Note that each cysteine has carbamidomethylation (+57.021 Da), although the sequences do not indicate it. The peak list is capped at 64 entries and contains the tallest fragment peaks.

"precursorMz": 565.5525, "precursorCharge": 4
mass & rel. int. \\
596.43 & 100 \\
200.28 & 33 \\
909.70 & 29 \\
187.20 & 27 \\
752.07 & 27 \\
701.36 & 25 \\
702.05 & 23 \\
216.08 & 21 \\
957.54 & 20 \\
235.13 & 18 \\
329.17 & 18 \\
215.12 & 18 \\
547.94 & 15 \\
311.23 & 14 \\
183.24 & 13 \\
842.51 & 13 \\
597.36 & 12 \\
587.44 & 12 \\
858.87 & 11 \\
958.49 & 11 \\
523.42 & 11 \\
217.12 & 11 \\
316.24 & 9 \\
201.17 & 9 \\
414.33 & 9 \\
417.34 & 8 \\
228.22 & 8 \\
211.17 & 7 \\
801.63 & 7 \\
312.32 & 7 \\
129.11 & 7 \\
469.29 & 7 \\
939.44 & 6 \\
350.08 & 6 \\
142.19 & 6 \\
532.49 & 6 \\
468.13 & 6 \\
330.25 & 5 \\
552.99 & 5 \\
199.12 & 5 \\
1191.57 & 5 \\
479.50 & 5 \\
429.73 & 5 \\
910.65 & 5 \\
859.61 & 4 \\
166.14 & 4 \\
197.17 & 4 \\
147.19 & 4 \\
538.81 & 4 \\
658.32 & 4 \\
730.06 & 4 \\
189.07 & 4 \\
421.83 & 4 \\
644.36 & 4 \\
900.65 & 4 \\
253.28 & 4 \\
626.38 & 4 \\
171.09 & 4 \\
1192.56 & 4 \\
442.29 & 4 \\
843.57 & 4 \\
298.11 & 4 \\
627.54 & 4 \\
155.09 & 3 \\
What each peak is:
y1-18: 129.11
y1: 147.19
a2: 187.20
b2-18: 197.17
b2: 215.12
y4^2+: 235.13
b3-18: 311.23
b3: 329.17
a4: 414.33
y7^2+: 421.83
b4: 442.29
y4: 469.29
y9^2+: 547.94
y10^2+: 596.43
b6: 658.32
y12^2+: 701.36
y13^2+: 752.07
y14^2+: 801.63
y7: 842.51
y7 iso1: 843.57
y15^2+: 858.87
y16^2+: 909.70
y8: 957.54
y8 iso1: 958.49
y10: 1191.57
y10 iso1: 1192.56
Putative peptide: ITNITDVTPIPHN[Deamidated]GCRPPKK
Chance of being right: 85%
Also possible: ITNITDVTPIPHNGCR[Deamidated]PPKK [5%]
The peaks do not settle the modification site.
Theoretical neutral mass: 2258.1841 Da
Matched intensity: 58%
Neutral mass: 2258.181 Da
Order not fixed by the main ion series: I1-T2, P9-I10, G14-R16, P17-K19

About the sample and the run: Derived from Salmonella phage SPN3US. Conditions of this sample: material: cells; medium: M9CA medium with glucose. Protease used: trypsin. Mass spectrometer used: Orbitrap Fusion Lumos. The fragment scans are low resolution (about ±0.5 m/z).